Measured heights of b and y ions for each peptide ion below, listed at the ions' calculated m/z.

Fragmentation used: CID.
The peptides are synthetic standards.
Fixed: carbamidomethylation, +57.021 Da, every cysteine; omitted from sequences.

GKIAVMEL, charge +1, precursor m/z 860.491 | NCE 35
```text
m/z 261.145 intensiteit 2 <y2>
m/z 299.208 intensiteit 2 <b3>
m/z 370.245 intensiteit 9 <b4>
m/z 392.185 intensiteit 4 <y3>
m/z 469.313 intensiteit 44 <b5>
m/z 491.253 intensiteit 2 <y4>
m/z 562.291 intensiteit 4 <y5>
m/z 600.354 intensiteit 67 <b6>
m/z 675.375 intensiteit 6 <y6>
m/z 729.396 intensiteit 100 <b7>
```

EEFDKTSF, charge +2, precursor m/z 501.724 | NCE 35
```text
m/z 166.086 intensiteit 95 <y1>
m/z 241.634 intensiteit 3 <y4++>
m/z 253.118 intensiteit 56 <y2>
m/z 259.092 intensiteit 14 <b2>
m/z 354.166 intensiteit 27 <y3>
m/z 372.682 intensiteit 100 <y6++>
m/z 406.161 intensiteit 3 <b3>
m/z 419.185 intensiteit 30 <b7++>
m/z 437.203 intensiteit 3 <y7++>
m/z 482.261 intensiteit 69 <y4>
m/z 597.288 intensiteit 64 <y5>
m/z 744.356 intensiteit 55 <y6>
m/z 750.330 intensiteit 5 <b6>
m/z 837.362 intensiteit 48 <b7>
```

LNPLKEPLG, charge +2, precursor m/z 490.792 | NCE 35
```text
m/z 228.134 intensiteit 27 <b2>
m/z 286.176 intensiteit 1 <y3>
m/z 325.187 intensiteit 1 <b3>
m/z 377.229 intensiteit 100 <y7++>
m/z 396.734 intensiteit 2 <b7++>
m/z 415.219 intensiteit 3 <y4>
m/z 434.250 intensiteit 4 <y8++>
m/z 438.271 intensiteit 2 <b4>
m/z 453.276 intensiteit 7 <b8++>
m/z 543.314 intensiteit 3 <y5>
m/z 656.398 intensiteit 2 <y6>
m/z 695.409 intensiteit 2 <b6>
m/z 753.451 intensiteit 85 <y7>
```

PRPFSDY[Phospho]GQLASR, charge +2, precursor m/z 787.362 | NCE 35
```text
m/z 254.161 intensiteit 9 <b2>
m/z 262.151 intensiteit 1 <y2>
m/z 333.188 intensiteit 2 <y3>
m/z 446.272 intensiteit 2 <y4>
m/z 498.282 intensiteit 3 <b4>
m/z 564.729 intensiteit 1 <b9++>
m/z 574.331 intensiteit 3 <y5>
m/z 585.314 intensiteit 2 <b5>
m/z 612.258 intensiteit 1 <y10++>
m/z 621.271 intensiteit 1 <b10++>
m/z 631.352 intensiteit 2 <y6>
m/z 660.785 intensiteit 2 <y11++>
m/z 700.341 intensiteit 29 <b6>
m/z 738.835 intensiteit 100 <y12++>
m/z 874.382 intensiteit 27 <y7>
m/z 943.371 intensiteit 1 <b7>
m/z 989.409 intensiteit 2 <y8>
m/z 1000.392 intensiteit 1 <b8>
m/z 1076.441 intensiteit 5 <y9>
m/z 1128.451 intensiteit 3 <b9>
m/z 1223.509 intensiteit 3 <y10>
m/z 1241.535 intensiteit 3 <b10>
m/z 1312.572 intensiteit 3 <b11>
m/z 1320.562 intensiteit 31 <y11>
m/z 1399.604 intensiteit 1 <b12>
```

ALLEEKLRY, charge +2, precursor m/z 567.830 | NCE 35
```text
m/z 185.128 intensiteit 9 <b2>
m/z 298.213 intensiteit 7 <b3>
m/z 338.182 intensiteit 14 <y2>
m/z 354.706 intensiteit 5 <y5++>
m/z 399.242 intensiteit 3 <b7++>
m/z 419.227 intensiteit 5 <y6++>
m/z 427.255 intensiteit 5 <b4>
m/z 451.266 intensiteit 24 <y3>
m/z 475.769 intensiteit 100 <y7++>
m/z 477.293 intensiteit 68 <b8++>
m/z 532.311 intensiteit 20 <y8++>
m/z 556.298 intensiteit 3 <b5>
m/z 579.361 intensiteit 26 <y4>
m/z 684.393 intensiteit 2 <b6>
m/z 708.404 intensiteit 44 <y5>
m/z 797.477 intensiteit 6 <b7>
m/z 837.446 intensiteit 41 <y6>
m/z 950.531 intensiteit 28 <y7>
```

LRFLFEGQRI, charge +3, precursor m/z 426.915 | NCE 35
```text
m/z 132.102 intensiteit 2 <y1>
m/z 208.634 intensiteit 1 <y3++>
m/z 237.145 intensiteit 10 <y4++>
m/z 265.676 intensiteit 3 <b4++>
m/z 270.192 intensiteit 7 <b2>
m/z 288.203 intensiteit 8 <y2>
m/z 301.666 intensiteit 15 <y5++>
m/z 339.210 intensiteit 58 <b5++>
m/z 375.201 intensiteit 18 <y6++>
m/z 403.732 intensiteit 93 <b6++>
m/z 416.262 intensiteit 11 <y3>
m/z 417.261 intensiteit 5 <b3>
m/z 473.283 intensiteit 100 <y4>
m/z 496.272 intensiteit 5 <b8++>
m/z 505.277 intensiteit 2 <y8++>
m/z 530.345 intensiteit 26 <b4>
m/z 574.322 intensiteit 12 <b9++>
m/z 602.326 intensiteit 43 <y5>
m/z 677.413 intensiteit 26 <b5>
m/z 749.394 intensiteit 3 <y6>
m/z 806.456 intensiteit 6 <b6>
```

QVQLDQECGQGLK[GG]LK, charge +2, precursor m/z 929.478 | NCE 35
```text
m/z 260.197 intensiteit 3 <y2>
m/z 356.193 intensiteit 20 <b3>
m/z 429.264 intensiteit 2 <y7++>
m/z 469.277 intensiteit 8 <b4>
m/z 502.335 intensiteit 59 <y3>
m/z 509.279 intensiteit 2 <y8++>
m/z 573.800 intensiteit 5 <y9++>
m/z 584.304 intensiteit 18 <b5>
m/z 615.419 intensiteit 16 <y4>
m/z 637.830 intensiteit 13 <y10++>
m/z 672.440 intensiteit 87 <y5>
m/z 695.343 intensiteit 26 <y11++>
m/z 712.362 intensiteit 9 <b6>
m/z 751.885 intensiteit 16 <y12++>
m/z 800.499 intensiteit 20 <y6>
m/z 815.914 intensiteit 100 <y13++>
m/z 841.405 intensiteit 18 <b7>
m/z 856.425 intensiteit 20 <b14++>
m/z 857.520 intensiteit 47 <y7>
m/z 865.449 intensiteit 29 <y14++>
m/z 1001.436 intensiteit 14 <b8>
m/z 1017.551 intensiteit 67 <y8>
m/z 1058.457 intensiteit 4 <b9>
m/z 1146.594 intensiteit 47 <y9>
m/z 1186.516 intensiteit 18 <b10>
m/z 1243.537 intensiteit 7 <b11>
m/z 1274.652 intensiteit 68 <y10>
m/z 1356.621 intensiteit 20 <b12>
m/z 1389.679 intensiteit 54 <y11>
m/z 1502.763 intensiteit 23 <y12>
m/z 1598.759 intensiteit 9 <b13>
m/z 1630.822 intensiteit 4 <y13>
m/z 1711.843 intensiteit 2 <b14>
```

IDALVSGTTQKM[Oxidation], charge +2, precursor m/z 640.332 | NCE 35
```text
m/z 229.118 intensiteit 6 <b2>
m/z 294.148 intensiteit 10 <y2>
m/z 300.155 intensiteit 21 <b3>
m/z 413.239 intensiteit 12 <b4>
m/z 422.207 intensiteit 6 <y3>
m/z 490.758 intensiteit 2 <y9++>
m/z 512.308 intensiteit 31 <b5>
m/z 523.254 intensiteit 12 <y4>
m/z 526.276 intensiteit 13 <y10++>
m/z 557.809 intensiteit 2 <b11++>
m/z 583.790 intensiteit 6 <y11++>
m/z 599.340 intensiteit 12 <b6>
m/z 624.302 intensiteit 12 <y5>
m/z 656.361 intensiteit 4 <b7>
m/z 681.324 intensiteit 35 <y6>
m/z 757.409 intensiteit 8 <b8>
m/z 768.356 intensiteit 100 <y7>
m/z 858.457 intensiteit 2 <b9>
m/z 867.424 intensiteit 42 <y8>
m/z 980.508 intensiteit 10 <y9>
m/z 986.515 intensiteit 12 <b10>
m/z 1051.545 intensiteit 8 <y10>
m/z 1114.610 intensiteit 19 <b11>
```